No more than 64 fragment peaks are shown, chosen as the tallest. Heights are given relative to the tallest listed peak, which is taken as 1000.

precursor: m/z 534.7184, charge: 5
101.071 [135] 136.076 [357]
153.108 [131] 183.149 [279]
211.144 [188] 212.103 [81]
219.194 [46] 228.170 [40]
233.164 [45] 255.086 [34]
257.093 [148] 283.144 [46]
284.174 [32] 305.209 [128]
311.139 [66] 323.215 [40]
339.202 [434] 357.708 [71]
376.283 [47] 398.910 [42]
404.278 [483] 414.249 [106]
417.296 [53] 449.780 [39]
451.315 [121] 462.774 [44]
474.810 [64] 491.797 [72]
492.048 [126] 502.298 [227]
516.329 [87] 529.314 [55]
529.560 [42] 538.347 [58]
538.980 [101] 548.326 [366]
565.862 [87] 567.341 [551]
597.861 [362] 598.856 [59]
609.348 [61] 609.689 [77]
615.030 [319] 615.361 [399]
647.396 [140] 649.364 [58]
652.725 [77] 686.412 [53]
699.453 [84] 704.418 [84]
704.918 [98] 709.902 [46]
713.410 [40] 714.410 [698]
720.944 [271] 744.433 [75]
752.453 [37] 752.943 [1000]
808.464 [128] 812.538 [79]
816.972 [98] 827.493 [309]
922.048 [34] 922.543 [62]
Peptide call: [iTRAQ8plex]-VYFLPIQPNVVM[Oxidation]DIIRK[iTRAQ8plex]
Confidence: very high, 99%
Mods: an iTRAQ 8-plex tag on the N-terminus, oxidation on M12 and an iTRAQ 8-plex tag on K17 | Formula: C111[13C]14H205N29[15N]2O30S | Calculated monoisotopic mass: 2668.5600 Da | Explained intensity: 81% | Backbone bonds with an ion: 13 of 16
Matched peaks: Imm-Q 101.071, Imm-Y 136.076, internal-LP-CO 183.149, internal-LP 211.144, internal-PN 212.103, internal-YF-CO 283.144, internal-YF 311.139, internal-PIQ 339.202, a1 376.283, y7+++ 398.910, b1 404.278, y4++ 417.296, y1 451.315, y5++ 474.810, y10+++ 502.298, y6-CH4SO++ 516.329, y6++ 548.326, y7-CH4SO++ 565.862, b2 567.341, y7++ 597.861, y13+++ 615.030, y13+++ isotope 615.361, y8++ 647.396, internal-PIQPNV 649.364, y14+++ 652.725, a3 686.412, y9++ 704.418, y9++ isotope 704.918, b3 714.410, y10-CH4SO++ 720.944, y10-NH3++ 744.433, y10++ 752.943, y11-NH3++ 808.464, y11++ 816.972, b4 827.493, y13++ 922.048, y13++ isotope 922.543

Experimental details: The biological material was derived from Phaeodactylum tricornutum. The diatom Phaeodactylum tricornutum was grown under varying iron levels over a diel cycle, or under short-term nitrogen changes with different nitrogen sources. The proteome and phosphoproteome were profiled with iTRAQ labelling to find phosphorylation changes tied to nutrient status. Recorded for this sample: material: cells. Digestion enzyme: trypsin. Which instrument? LTQ Orbitrap Velos.